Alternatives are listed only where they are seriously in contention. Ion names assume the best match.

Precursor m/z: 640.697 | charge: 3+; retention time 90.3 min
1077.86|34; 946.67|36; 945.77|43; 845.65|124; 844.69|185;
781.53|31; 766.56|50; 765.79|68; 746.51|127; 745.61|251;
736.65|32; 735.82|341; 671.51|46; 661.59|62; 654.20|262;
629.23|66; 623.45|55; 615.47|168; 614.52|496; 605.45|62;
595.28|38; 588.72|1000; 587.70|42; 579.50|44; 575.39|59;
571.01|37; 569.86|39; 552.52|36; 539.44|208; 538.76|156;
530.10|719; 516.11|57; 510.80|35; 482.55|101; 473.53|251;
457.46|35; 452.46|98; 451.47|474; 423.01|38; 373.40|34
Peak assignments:
* 451.47 = y1
* 614.52 = y2
* 745.61 = y3
* 373.40 = y3²⁺
* 844.69 = y4
* 423.01 = y4²⁺
* 661.59 = b3
* 482.55 = b6²⁺
* 538.76 = b7²⁺
* 588.72 = b8²⁺
* 654.20 = b9²⁺
* 735.82 = b10²⁺
* 473.53 = b6-H2O²⁺
* 530.10 = b7-H2O²⁺
* 579.50 = b8-H2O²⁺
* 452.46 = y1 M+1
* 615.47 = y2 M+1
* 746.51 = y3 M+1
* 845.65 = y4 M+1
Leading candidate: [+304.2071]-DQLSQSIVMYK[+304.2071]
Confidence: 0.99
Modifications: a TMTpro tag on the N-terminus and a TMTpro tag on K11 | Molecular formula: C73[13C]14H144N16[15N]4O25S | Matched intensity: 82% | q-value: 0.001 | From protein: Structural maintenance of chromosomes flexible hinge domain-containing protein 1 (SMCHD1, A6NHR9) | Protein positions: 1631-1641 | Measured neutral mass: 1919.069 Da

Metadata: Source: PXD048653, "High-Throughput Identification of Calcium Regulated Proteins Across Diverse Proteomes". The biological source of the sample is Homo sapiens. The sample: strain: HEK293T; material: cell lysate, soluble fraction after heating; treatment: thermal gradient 42-62 °C (PISA). The digesting enzyme was trypsin. The measurements used Orbitrap Eclipse as the mass spectrometer and CID for fragmentation. Fragment m/z values are accurate only to about 0.5.